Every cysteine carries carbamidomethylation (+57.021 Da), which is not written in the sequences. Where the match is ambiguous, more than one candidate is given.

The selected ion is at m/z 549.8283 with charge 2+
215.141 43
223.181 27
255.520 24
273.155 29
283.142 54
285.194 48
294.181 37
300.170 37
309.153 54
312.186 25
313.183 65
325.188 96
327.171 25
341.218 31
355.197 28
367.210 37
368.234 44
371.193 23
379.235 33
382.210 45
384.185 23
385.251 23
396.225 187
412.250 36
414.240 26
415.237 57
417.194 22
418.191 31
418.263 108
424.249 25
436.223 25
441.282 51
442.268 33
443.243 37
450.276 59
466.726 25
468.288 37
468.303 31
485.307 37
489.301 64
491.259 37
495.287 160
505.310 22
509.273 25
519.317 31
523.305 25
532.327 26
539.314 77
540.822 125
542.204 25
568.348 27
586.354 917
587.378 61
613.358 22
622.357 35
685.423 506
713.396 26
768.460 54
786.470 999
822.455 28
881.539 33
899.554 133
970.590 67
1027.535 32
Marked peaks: 418.263: y4, 489.301: y5 +A, 586.354: y6 +P, 685.423: y7 +V, 786.470: y8 +T, 899.554: y9 +L, 450.276: y9^2, 970.590: y10 +A, 313.183: b4, 568.348: y6-H2O, 768.460: y8-H2O, 881.539: y9-H2O, 396.225: b5-H2O, 495.287: b6-H2O, 540.822: precursor-H2O^2, 355.197: internal VPAS
Peptide call: AGALTVPASALK
ID confidence: 0.99
Close rivals: nothing close
Modified residues: none; Molecular formula: C49H87N13O15; Explained intensity: 67%; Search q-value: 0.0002; Protein match: Sulfate/thiosulfate import ATP-binding protein CysA (cysA, Q9A7X1); Position in protein: 254-265

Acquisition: The origin of the sample is Caulobacter vibrioides NA1000. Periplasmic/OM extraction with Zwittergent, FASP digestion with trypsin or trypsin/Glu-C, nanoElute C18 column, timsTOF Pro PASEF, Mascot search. Cleaved with trypsin. The peptides were measured on timsTOF Pro.